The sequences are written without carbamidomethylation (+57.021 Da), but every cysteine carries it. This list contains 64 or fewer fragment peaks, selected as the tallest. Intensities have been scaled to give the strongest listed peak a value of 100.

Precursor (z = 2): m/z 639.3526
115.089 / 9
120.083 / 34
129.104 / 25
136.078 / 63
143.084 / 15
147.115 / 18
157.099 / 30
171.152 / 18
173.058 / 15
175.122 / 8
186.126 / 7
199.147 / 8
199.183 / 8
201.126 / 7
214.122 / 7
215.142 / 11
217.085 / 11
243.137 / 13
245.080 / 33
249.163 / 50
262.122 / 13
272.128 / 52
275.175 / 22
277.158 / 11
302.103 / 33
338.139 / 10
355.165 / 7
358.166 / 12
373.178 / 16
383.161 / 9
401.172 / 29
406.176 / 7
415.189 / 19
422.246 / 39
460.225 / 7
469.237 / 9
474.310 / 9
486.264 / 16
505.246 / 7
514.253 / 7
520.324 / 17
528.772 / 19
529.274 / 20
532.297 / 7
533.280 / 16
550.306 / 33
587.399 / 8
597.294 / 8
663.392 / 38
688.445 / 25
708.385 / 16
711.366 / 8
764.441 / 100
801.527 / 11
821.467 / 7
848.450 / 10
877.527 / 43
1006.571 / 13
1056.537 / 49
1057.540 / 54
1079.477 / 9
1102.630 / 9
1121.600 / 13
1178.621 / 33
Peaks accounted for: y1 at 147.115, y3 at 275.175, y4 at 422.246, y5 at 550.306, y6 at 663.392, y7 at 764.441, y8 at 877.527, y9 at 1006.571, y10 at 1121.600, y11 at 1178.621, b2 at 157.099, b3 at 272.128, b4 at 401.172, b5 at 514.253, y2-NH3 at 201.126, y5-NH3 at 533.280, b4-H2O at 383.161, b6-H2O at 597.294, a2 at 129.104, a4 at 373.178, a5 at 486.264, internal GD at 173.058, internal LT at 215.142, internal DE-CO at 217.085, internal EL at 243.137, internal DE at 245.080, internal GDE at 302.103, internal DEL at 358.166, internal GDEL at 415.189, F immonium at 120.083
Peptide: VGDELTIQFGAK
Certainty: 99%
Chemical formula: C57H92N14O19
Mass error: +19.0 ppm
Explained intensity: 58%
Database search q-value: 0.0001
Protein match: RQC P-site tRNA stabilizing factor (hslR, A0A1D2L6X0)
Residues: 47-58
Species: Brochothrix thermosphacta
Precursor neutral mass: 1276.691 Da
Residues whose order the peaks leave open: G10-A11
Further peaks fit a co-eluting peptide: AAADELGMPLYK (2+), giving b2 at 143.084, b3 at 214.122, y4 at 520.324, y6 at 708.385, y7 at 821.467

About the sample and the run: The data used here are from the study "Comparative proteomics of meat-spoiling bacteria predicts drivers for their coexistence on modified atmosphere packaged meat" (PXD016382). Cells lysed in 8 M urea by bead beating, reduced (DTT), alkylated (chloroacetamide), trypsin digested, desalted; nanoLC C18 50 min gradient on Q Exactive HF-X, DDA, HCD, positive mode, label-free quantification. Recorded for this sample: material: bacterial cells; medium: meat simulation medium; time: exponential growth phase. For digestion, trypsin was used. Data were collected with HCD fragmentation on Q Exactive HF-X.